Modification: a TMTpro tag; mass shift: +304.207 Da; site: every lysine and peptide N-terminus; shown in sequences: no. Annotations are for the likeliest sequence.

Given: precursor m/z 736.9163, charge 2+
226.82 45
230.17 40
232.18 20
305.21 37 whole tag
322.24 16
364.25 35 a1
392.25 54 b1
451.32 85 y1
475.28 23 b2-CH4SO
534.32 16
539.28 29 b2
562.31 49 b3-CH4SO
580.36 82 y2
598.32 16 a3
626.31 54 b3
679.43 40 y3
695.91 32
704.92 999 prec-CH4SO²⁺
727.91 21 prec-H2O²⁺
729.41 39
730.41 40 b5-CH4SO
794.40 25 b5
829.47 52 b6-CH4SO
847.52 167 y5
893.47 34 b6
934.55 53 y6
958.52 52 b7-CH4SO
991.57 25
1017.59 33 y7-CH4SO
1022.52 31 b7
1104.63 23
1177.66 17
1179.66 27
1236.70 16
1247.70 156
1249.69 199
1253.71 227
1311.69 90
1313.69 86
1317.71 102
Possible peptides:
* SM(ox)SPAVEK 99%
Modifications: oxidation on M2 | Chemical formula: C51[13C]14H111N11[15N]4O20S | Theoretical neutral mass: 1471.8202 Da | Share of listed intensity explained: 63% | Backbone bonds with an ion: 6 of 7 | Measured neutral mass: 1471.818 Da | Order taken from the database: P4-A5

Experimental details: Digest: trypsin. MS used: Orbitrap Fusion Lumos.